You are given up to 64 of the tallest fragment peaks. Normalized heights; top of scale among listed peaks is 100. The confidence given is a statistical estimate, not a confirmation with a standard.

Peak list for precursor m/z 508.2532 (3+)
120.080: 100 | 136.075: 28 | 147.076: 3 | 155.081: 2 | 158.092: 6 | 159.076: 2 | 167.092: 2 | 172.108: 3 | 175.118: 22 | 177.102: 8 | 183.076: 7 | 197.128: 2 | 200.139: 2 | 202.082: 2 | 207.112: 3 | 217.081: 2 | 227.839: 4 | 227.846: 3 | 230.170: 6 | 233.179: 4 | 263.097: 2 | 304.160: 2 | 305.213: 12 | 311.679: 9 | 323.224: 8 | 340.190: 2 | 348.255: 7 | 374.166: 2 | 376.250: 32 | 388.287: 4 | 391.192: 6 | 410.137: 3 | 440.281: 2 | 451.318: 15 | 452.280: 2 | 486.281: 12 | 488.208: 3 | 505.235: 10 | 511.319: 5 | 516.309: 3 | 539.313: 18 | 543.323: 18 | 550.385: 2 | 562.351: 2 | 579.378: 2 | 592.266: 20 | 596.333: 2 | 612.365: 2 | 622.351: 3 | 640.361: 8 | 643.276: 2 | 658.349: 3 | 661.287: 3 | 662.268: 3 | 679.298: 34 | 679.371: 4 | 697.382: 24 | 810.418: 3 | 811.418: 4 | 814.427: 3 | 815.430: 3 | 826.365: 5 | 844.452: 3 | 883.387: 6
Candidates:
#1 [TMTpro]-AYTGFSSNSER | high, 99%
Theoretical neutral mass: 1521.7384 Da; Precursor error: -0.4 ppm; Protein match: Protein phosphatase 1G (PPM1G, O15355); Residues: 210-220; Species: Homo sapiens; Order taken from the database: none
Assigned peaks:
120.080,F immonium
136.075,Y immonium
158.092,y1-NH3+
159.076,internal-TG
175.118,y1+
202.082,internal-SN
217.081,internal-SE
304.160,y2+
305.213,cleaved tag
348.255,a1+
374.166,y3-NH3+
376.250,b1+
391.192,y3+
488.208,y4-NH3+
505.235,y4+
511.319,a2+
539.313,b2+
592.266,y5+
612.365,a3+
622.351,b3-H2O+
640.361,b3+
661.287,y6-H2O+
662.268,y6-NH3+
679.298,y6+
679.371,b4-H2O+
697.382,b4+
826.365,y7+
844.452,b5+
883.387,y8+

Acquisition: The origin of the sample is Homo sapiens. Sample details: method: TMTpro 18-plex, Orbitrap HCD MS2. Cleaved with trypsin. Fragmentation: HCD.